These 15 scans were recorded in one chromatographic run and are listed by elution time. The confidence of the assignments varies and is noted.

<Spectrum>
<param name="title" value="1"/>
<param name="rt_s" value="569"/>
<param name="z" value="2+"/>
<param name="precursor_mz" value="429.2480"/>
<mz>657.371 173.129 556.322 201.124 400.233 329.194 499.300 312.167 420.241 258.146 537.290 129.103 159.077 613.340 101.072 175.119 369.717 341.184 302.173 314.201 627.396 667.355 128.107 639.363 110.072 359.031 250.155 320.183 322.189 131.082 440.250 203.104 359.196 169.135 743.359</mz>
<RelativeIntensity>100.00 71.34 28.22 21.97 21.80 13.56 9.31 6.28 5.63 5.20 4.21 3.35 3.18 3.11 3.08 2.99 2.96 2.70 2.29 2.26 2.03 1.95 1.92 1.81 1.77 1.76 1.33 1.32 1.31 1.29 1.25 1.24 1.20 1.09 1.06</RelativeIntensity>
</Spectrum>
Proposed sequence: TVTGVAPGR (0.99)
Identified fragments:
y1	175.119
y3	329.194
y4	400.233
y5	499.300
y5^2+	250.155
y6	556.322
y7	657.371
b2	201.124
b3	302.173
b4	359.196
y3-NH3	312.167
y7-H2O	639.363
y7-H2O^2+	320.183
y8-H2O^2+	369.717
b4-H2O	341.184
b5-H2O	440.250
a2	173.129
prec-H2O^2+	420.241
int(TG-CO)	131.082
int(TG)	159.077
int(VTG)	258.146

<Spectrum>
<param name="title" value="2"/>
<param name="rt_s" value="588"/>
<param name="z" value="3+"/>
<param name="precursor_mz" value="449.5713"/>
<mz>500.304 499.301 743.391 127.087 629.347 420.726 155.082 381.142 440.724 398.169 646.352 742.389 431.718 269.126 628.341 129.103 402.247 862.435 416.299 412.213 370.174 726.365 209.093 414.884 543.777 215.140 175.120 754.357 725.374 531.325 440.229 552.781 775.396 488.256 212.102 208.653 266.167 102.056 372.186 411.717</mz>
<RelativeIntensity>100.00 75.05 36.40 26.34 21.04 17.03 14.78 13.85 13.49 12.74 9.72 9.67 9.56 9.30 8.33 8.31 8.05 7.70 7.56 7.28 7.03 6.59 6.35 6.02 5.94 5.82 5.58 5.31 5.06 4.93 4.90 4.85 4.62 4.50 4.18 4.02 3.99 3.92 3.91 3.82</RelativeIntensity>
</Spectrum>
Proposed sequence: NKELSEDDLRK (0.99)
Identified fragments:
y3	416.299
y3^2+	208.653
y4	531.325
y4^2+	266.167
y5	646.352
y6	775.396
y7	862.435
y7^2+	431.718
y8^2+	488.256
y9^2+	552.781
b3	372.186
y1-H2O	129.103
y5-H2O	628.341
y9-H2O^2+	543.777
E immonium	102.056
Probable co-eluting peptide: GPNEPGGIR (2+), giving b2 155.082, y1 175.120, b3 269.126, b4 398.169, y4 402.247, y5 499.301, y7 742.389

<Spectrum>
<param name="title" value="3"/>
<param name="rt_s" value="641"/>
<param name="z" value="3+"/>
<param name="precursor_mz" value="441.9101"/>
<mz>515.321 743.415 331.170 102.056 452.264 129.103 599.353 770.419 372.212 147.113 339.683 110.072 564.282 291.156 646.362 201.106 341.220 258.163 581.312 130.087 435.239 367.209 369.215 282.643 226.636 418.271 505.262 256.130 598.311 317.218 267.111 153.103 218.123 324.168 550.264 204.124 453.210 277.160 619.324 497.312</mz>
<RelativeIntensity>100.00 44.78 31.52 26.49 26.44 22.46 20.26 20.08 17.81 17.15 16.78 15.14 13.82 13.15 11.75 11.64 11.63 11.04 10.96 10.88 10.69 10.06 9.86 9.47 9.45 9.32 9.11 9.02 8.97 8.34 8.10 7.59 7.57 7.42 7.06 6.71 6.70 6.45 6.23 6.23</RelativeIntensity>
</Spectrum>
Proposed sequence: KSVHEPMPTGIK (0.99)
Identified fragments:
y1	147.113
y3	317.218
y4	418.271
y5	515.321
y5^2+	258.163
y6	646.362
y7	743.415
y7^2+	372.212
y9^2+	505.262
y11^2+	598.311
b4	452.264
b4^2+	226.636
b5	581.312
b5^2+	291.156
b6^2+	339.683
y1-H2O	129.103
y1-NH3	130.087
y5-H2O	497.312
b4-NH3	435.239
b4-NH3^2+	218.123
b5-NH3	564.282
b5-NH3^2+	282.643
b6-NH3^2+	331.170
int(PTG)	256.130
int(HE)	267.111
int(SVH)	324.168
int(PTGI)	369.215
int(SVHE)	453.210
E immonium	102.056
H immonium	110.072

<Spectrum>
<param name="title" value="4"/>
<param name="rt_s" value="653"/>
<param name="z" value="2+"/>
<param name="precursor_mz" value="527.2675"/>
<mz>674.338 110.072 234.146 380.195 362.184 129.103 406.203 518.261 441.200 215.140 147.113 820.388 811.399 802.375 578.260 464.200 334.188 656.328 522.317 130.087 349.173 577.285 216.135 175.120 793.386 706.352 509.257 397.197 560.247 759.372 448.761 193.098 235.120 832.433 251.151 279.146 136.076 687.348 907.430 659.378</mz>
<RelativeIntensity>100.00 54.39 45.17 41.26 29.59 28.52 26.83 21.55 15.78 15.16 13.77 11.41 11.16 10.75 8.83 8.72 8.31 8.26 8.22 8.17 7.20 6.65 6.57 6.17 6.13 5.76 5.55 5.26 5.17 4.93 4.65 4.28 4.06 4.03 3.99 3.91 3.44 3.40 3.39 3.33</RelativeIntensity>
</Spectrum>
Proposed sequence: EIHPLDDSK (0.99)
Identified fragments:
y1	147.113
y2	234.146
y3	349.173
y4	464.200
y5	577.285
y6	674.338
y7	811.399
y7^2+	406.203
b3	380.195
b7	820.388
y1-H2O	129.103
y1-NH3	130.087
y2-H2O	216.135
y6-H2O	656.328
y7-H2O	793.386
y7-H2O^2+	397.197
b3-H2O	362.184
b6-H2O	687.348
b7-H2O	802.375
a2	215.140
prec-H2O^2+	518.261
int(HP)	235.120
int(IH)	251.151
int(PLDD)	441.200
H immonium	110.072

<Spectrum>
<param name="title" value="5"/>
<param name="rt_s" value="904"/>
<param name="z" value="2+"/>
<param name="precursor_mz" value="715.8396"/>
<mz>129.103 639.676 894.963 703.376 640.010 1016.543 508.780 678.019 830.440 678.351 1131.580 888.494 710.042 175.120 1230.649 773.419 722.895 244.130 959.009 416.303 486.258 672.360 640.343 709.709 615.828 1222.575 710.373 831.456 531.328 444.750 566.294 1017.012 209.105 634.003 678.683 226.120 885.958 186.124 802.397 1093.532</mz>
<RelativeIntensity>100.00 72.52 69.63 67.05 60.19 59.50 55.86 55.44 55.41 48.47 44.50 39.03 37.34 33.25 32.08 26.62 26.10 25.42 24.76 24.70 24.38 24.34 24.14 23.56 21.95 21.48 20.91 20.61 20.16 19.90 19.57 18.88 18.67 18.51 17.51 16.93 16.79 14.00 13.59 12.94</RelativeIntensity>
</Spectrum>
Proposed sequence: AHEEGYAAGLDAAR (0.60)
Identified fragments:
y1	175.120
y11	1093.532
y12	1222.575
b2	209.105

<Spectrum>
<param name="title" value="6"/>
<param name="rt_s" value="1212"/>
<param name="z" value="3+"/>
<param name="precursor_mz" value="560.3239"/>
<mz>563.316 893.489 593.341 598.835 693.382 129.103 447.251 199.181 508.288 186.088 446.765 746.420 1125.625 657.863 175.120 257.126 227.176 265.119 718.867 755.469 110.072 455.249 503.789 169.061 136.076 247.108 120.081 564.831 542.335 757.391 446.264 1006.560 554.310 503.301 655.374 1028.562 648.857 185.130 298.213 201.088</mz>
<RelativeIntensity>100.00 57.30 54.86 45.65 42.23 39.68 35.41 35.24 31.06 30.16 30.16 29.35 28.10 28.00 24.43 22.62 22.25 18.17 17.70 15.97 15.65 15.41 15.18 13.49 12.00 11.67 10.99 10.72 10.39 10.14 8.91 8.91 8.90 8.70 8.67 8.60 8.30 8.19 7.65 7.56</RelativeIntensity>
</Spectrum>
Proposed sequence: GQALIAPGSSHMLLKR (0.90)
Identified fragments:
y1	175.120
y10	1125.625
y10^2+	563.316
y11^2+	598.835
y12^2+	655.374
b2	186.088
b3	257.126
b2-NH3	169.061
int(ALI)	298.213
H immonium	110.072

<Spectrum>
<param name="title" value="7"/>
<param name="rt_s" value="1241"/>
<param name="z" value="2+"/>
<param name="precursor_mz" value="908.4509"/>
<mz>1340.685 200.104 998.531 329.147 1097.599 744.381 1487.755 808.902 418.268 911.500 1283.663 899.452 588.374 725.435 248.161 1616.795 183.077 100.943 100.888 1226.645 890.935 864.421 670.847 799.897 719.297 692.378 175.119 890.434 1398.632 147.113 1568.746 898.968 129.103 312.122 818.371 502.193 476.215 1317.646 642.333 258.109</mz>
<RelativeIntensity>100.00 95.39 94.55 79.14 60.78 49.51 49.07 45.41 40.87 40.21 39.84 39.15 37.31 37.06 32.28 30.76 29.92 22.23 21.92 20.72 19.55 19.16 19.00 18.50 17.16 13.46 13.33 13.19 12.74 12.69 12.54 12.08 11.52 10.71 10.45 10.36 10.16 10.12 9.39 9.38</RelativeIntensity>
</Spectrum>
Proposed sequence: AQEFGGEVSGEHGIGITK (0.99)
Identified fragments:
y1	147.113
y2	248.161
y4	418.268
y6	588.374
y7	725.435
y9	911.500
y10	998.531
y11	1097.599
y12	1226.645
y13	1283.663
y13^2+	642.333
y14	1340.685
y14^2+	670.847
y15	1487.755
y15^2+	744.381
y16	1616.795
y16^2+	808.902
b2	200.104
b3	329.147
b4	476.215
b7	719.297
b8	818.371
b14	1398.632
b16	1568.746
y1-H2O	129.103
y16-H2O^2+	799.897
y17-NH3^2+	864.421
b2-NH3	183.077
b3-NH3	312.122
prec-H2O^2+	899.452
int(QE)	258.109

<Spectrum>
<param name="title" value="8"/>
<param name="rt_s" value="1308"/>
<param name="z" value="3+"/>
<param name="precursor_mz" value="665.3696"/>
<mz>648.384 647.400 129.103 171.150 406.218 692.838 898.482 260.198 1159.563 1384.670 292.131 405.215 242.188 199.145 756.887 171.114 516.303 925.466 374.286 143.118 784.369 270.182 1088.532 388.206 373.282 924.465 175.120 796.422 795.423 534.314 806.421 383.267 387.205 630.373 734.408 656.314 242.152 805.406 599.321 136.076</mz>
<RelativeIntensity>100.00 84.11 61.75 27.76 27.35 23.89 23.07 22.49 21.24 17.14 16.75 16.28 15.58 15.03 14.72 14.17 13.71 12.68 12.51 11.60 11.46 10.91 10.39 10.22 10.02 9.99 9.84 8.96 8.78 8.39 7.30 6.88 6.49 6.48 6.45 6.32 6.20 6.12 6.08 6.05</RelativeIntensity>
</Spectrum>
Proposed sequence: VVALVKPQFEVGAHQTDR (0.99)
Identified fragments:
y1	175.120
y5	656.314
y7	784.369
y10	1159.563
y12	1384.670
y12^2+	692.838
y13^2+	756.887
y14^2+	806.421
y16^2+	898.482
y16^3+	599.321
b2	199.145
b3	270.182
b4	383.267
a2	171.150
a3	242.188

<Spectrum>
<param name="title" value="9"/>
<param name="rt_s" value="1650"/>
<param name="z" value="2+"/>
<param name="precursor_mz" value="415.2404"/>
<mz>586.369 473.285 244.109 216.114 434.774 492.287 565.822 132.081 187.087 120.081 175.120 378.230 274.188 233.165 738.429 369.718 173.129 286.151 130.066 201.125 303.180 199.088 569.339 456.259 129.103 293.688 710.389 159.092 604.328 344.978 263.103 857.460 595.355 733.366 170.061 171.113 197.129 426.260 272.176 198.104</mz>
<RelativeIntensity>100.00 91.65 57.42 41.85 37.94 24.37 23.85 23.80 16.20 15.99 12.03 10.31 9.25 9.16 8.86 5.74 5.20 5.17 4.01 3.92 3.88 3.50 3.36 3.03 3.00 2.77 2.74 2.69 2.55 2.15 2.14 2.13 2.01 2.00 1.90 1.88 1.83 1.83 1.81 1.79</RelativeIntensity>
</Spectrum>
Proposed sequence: GWLGLQR (0.90)
Identified fragments:
y1	175.120
y2	303.180
y4	473.285
y5	586.369
y5^2+	293.688
b2	244.109
y2-NH3	286.151
y4-NH3	456.259
y5-NH3	569.339
a2	216.114
int(LG)	171.113
W immonium	159.092

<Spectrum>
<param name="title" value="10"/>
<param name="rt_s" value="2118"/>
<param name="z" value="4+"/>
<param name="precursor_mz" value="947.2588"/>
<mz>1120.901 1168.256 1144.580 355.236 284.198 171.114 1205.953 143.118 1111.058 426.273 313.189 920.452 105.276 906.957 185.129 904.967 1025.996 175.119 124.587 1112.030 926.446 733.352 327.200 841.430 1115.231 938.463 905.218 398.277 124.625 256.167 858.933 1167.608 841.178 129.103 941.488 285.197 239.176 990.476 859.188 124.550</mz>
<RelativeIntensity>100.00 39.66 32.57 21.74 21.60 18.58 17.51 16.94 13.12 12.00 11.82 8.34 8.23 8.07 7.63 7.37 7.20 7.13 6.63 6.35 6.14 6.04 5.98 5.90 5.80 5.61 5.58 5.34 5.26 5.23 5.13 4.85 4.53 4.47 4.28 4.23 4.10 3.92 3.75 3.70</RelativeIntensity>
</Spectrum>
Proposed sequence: AVIAAPTEGRPLYLLGIAQYHREQFAPAAETFER (0.90)
Identified fragments:
y1	175.119
y8	920.452
y15^2+	926.446
y16^2+	990.476
y17^2+	1025.996
b2	171.114
b3	284.198
b4	355.236
b5	426.273
a2	143.118
a5	398.277
int(IA)	185.129
int(IAA)	256.167
int(IAQ)	313.189

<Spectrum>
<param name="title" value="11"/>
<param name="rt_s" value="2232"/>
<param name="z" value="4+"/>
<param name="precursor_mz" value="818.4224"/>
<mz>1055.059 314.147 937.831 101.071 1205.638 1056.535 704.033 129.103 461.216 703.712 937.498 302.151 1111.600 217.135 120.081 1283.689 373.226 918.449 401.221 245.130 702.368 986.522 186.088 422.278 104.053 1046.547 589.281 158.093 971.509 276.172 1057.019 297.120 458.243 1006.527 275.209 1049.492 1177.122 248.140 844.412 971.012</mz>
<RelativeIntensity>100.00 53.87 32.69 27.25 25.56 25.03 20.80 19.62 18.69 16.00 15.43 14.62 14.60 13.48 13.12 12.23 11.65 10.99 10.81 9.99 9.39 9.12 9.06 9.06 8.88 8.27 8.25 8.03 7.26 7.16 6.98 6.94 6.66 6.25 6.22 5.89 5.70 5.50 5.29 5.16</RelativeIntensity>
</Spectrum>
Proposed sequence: NAQFPFGVGMLPANTRPGSPTGGGNFYIFKK (0.90)
Identified fragments:
y2	275.209
y3	422.278
y18^2+	971.012
y19^2+	1006.527
y20^2+	1055.059
y20^3+	703.712
y21^2+	1111.600
y22^2+	1177.122
y23^2+	1205.638
y25^2+	1283.689
y27^3+	937.498
y28^3+	986.522
b2	186.088
b3	314.147
b4	461.216
b9	918.449
b10	1049.492
y1-H2O	129.103
y9-NH3	1056.535
y20-NH3^2+	1046.547
b3-NH3	297.120
b8-NH3	844.412
a2	158.093
int(FP-CO)	217.135
int(FP)	245.130
int(FK)	276.172
int(PFG)	302.151
int(PFGV)	401.221
int(PFGVG)	458.243
int(PFGVGM)	589.281
Q immonium	101.071
M immonium	104.053
F immonium	120.081
y27^3+ iso1	937.831
y18^2+ iso1	971.509

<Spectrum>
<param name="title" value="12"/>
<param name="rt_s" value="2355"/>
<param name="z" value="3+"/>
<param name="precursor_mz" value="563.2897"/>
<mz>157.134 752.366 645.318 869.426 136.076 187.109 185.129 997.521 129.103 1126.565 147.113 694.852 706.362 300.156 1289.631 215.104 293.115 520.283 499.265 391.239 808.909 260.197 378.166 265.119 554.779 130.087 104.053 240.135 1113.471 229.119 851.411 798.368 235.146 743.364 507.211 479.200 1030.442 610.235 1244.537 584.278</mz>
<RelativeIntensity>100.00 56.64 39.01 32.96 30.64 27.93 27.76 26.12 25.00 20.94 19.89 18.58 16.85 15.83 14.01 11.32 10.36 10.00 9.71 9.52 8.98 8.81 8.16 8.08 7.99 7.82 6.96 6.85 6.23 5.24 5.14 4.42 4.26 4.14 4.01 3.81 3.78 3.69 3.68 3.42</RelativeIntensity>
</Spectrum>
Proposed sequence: ALDVYEKYWEMLK (0.99)
Identified fragments:
y1	147.113
y2	260.197
y3	391.239
y4	520.283
y5	706.362
y6	869.426
y7	997.521
y7^2+	499.265
y8	1126.565
y9	1289.631
y9^2+	645.318
y10^2+	694.852
y11^2+	752.366
y12^2+	808.909
b2	185.129
b3	300.156
y1-H2O	129.103
y1-NH3	130.087
y6-H2O	851.411
y8-H2O^2+	554.779
y11-H2O^2+	743.364
a2	157.134
int(DV-CO)	187.109
int(DV)	215.104
int(LD)	229.119
int(YE-CO)	265.119
int(YE)	293.115
int(DVY)	378.166
int(DVYE)	507.211
int(YEKY)	584.278
int(YWEM)	610.235
M immonium	104.053
Y immonium	136.076

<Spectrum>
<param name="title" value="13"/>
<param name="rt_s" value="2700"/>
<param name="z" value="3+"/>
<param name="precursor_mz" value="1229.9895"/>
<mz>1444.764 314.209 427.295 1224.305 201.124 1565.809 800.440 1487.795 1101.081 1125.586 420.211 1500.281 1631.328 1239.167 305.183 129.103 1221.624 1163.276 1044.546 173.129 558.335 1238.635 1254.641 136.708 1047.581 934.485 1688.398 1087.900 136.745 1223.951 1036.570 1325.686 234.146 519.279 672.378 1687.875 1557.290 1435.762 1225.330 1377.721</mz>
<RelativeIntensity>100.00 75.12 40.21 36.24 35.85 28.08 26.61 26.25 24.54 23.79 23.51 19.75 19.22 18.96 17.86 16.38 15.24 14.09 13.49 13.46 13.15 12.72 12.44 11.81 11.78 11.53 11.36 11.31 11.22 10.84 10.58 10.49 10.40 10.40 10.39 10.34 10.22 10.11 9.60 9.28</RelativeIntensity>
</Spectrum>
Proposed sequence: SLIIMNQPSLDKFEARLEDGGVQVLNTSLVDASK (0.99)
Identified fragments:
y2	234.146
y3	305.183
y4	420.211
y5	519.279
y9	934.485
y10	1047.581
y20^2+	1036.570
y27^2+	1444.764
y29^2+	1565.809
y30^2+	1631.328
y31^3+	1125.586
y32^3+	1163.276
b2	201.124
b3	314.209
b4	427.295
b5	558.335
b6	672.378
b7	800.440
b13	1487.795
b15	1687.875
b19^2+	1101.081
b25^2+	1377.721
y1-H2O	129.103
y27-H2O^2+	1435.762
y28-NH3^2+	1500.281
y29-NH3^2+	1557.290
a2	173.129
prec-NH3^3+	1224.305

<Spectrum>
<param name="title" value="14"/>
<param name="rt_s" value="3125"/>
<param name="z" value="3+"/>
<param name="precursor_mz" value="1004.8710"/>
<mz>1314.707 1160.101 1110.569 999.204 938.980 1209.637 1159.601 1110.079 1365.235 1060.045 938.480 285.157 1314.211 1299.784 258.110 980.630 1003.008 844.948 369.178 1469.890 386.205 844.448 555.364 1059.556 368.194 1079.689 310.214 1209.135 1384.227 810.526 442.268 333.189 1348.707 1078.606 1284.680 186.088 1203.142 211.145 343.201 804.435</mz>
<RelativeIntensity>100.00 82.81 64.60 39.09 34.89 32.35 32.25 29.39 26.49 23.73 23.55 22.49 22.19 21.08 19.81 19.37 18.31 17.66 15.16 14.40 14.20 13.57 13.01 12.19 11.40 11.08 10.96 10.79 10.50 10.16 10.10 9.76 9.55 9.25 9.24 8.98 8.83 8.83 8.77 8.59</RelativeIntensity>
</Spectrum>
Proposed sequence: QGVTPLVVTLEGMPMGVLAVTDTVRDSAR (0.90)
Identified fragments:
y3	333.189
y7	804.435
y16^2+	844.448
y18^2+	938.480
y19^2+	1003.008
y22^2+	1159.601
y23^2+	1209.135
y25^2+	1314.211
b2	186.088
b3	285.157
b4	386.205
b27^2+	1384.227
b4-H2O	368.194
b4-NH3	369.178
prec-NH3^3+	999.204
int(PLV)	310.214
y16^2+ iso1	844.948
y18^2+ iso1	938.980
y22^2+ iso1	1160.101
Probable co-eluting peptide: TAVAVVGLGYVGLPLAVALAR (2+), giving b4 343.201, b5 442.268, y8 810.526, y10 980.630, y13 1299.784, y15 1469.890

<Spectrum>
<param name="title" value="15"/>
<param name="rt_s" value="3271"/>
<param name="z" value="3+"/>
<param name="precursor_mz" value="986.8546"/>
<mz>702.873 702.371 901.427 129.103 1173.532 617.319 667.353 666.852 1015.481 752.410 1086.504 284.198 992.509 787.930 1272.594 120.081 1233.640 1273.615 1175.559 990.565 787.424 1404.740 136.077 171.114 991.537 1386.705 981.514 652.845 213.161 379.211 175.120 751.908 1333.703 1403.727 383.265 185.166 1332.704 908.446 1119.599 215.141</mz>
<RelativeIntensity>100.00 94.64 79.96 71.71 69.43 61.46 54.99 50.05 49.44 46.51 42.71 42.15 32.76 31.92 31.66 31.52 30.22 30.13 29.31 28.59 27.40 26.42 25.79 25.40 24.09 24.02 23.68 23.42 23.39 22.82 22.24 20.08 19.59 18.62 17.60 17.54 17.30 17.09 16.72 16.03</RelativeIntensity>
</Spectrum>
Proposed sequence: AGAVIVAAEHAQDVAVALVSANPYFDFGR (0.90)
Identified fragments:
y1	175.120
y3	379.211
y7	901.427
y8	1015.481
y9	1086.504
y10	1173.532
y11	1272.594
b13	1233.640
b13^2+	617.319
b14	1332.704
b14^2+	666.852
b15	1403.727
b15^2+	702.371
b16^2+	751.908
b17^2+	787.424
b15-NH3	1386.705
int(AV)	171.114
int(VI-CO)	185.166
int(VI)	213.161
int(AVI)	284.198
int(AVIV)	383.265
F immonium	120.081
Y immonium	136.077
b14^2+ iso1	667.353
b15^2+ iso1	702.873
b17^2+ iso1	787.930
b14 iso1	1333.703
b15 iso1	1404.740

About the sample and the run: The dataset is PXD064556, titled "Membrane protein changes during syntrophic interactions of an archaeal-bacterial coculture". Species in the dataset: Nitratidesulfovibrio vulgaris str. Hildenborough and Methanococcus maripaludis S2. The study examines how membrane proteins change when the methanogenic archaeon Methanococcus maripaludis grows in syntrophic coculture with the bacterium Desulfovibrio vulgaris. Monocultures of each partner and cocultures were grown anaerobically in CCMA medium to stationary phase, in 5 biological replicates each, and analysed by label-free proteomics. Conditions of this sample: material: whole cells; medium: CCMA medium, anaerobic, 37 °C; time: stationary phase. Digestion was done with trypsin. The peptide ions were fragmented by HCD; the mass spectrometer was Orbitrap Exploris 480.